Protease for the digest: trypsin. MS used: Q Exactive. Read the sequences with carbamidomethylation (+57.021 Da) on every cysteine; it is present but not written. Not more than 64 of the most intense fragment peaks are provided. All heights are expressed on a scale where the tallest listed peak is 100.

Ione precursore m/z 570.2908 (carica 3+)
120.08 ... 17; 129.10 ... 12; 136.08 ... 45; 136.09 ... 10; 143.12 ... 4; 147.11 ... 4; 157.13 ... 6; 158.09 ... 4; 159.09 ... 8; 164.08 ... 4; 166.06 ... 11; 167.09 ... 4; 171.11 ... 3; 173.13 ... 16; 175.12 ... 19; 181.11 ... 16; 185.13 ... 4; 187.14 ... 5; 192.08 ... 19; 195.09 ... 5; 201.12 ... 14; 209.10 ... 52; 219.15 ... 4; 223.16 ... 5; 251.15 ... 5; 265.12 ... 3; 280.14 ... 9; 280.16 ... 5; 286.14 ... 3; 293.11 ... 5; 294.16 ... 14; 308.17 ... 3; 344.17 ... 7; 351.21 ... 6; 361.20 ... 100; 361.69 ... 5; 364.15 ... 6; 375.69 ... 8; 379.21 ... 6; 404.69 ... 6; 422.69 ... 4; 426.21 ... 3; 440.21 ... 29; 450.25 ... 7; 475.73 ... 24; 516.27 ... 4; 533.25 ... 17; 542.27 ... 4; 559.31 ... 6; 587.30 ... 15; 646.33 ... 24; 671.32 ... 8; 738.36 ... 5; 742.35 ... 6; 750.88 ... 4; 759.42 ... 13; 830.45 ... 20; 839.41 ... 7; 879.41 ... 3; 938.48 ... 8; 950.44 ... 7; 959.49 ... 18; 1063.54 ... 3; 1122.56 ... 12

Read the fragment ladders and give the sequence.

Precursor m/z 570.2908 at 3+ works out to 1707.851 Da neutral mass.

The y ions, taken from the C-terminus, build up from water plus a proton (19.018):
y1 175.12: +156.10 = R
y2 361.20: +186.08 = W
y4 533.25: +172.05 = a gap that fits D + G (order open)
y5 646.33: +113.08 = L/I
y6 759.42: +113.09 = L/I
y7 830.45: +71.03 = A
y8 959.49: +129.04 = E
y9 1122.56: +163.07 = Y
Beyond the last y ion, up to the whole peptide (MH+): 586.30 = a gap, left open

With a proton (1.007) as the starting point, the b ladder from the N-terminus reads:
b2 209.10: +208.09 = a gap that fits A + H (order open)
b3 280.14: +71.04 = A
b5 450.25: +170.11 = a gap that fits A + V, or G + L/I (order open)
b6 587.30: +137.05 = H
b8 879.41: +292.11 = a gap that fits E + Y (order open)
b9 950.44: +71.03 = A
b10 1063.54: +113.10 = L/I

Partial sequence: [gap 208.09]A[gap 170.11]HYEALL[gap 172.05]WR. I and L are not distinguished.

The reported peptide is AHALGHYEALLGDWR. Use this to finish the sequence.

208.09 = AH (calculated 208.096)
170.11 = LG (calculated 170.106)
172.05 = GD (calculated 172.048)
Its calculated mass is 1707.848 Da, and the precursor gives 1707.851.

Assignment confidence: near certain, 99%
Peaks accounted for:
* 361.20 = y2
* 209.10 = b2
* 136.08 = imm(Y)
* 440.21 = b8 2+
* 475.73 = b9 2+
* 646.33 = y5
* 830.45 = y7
* 175.12 = y1
* 959.49 = y8
* 533.25 = y4
* 181.11 = a2
* 587.30 = b6
* 294.16 = b6 2+
* 759.42 = y6
* 1122.56 = y9
* 280.14 = b3
* 375.69 = b7 2+
* 159.09 = imm(W)
* 344.17 = y2-NH3
* 950.44 = b9
* 450.25 = b5
* 559.31 = a6
* 379.21 = internal HALG
* 364.15 = internal YEA
* 157.13 = internal AL-CO
* 293.11 = internal YE
* 195.09 = internal GH
* 167.09 = internal GH-CO
* 158.09 = y1-NH3
* 185.13 = internal AL
* 143.12 = internal LG-CO
* 750.88 = y13 2+
* 879.41 = b8
* 171.11 = internal LG
* 265.12 = internal YE-CO
* 308.17 = internal LGH
* 1063.54 = b10
* 286.14 = internal LGD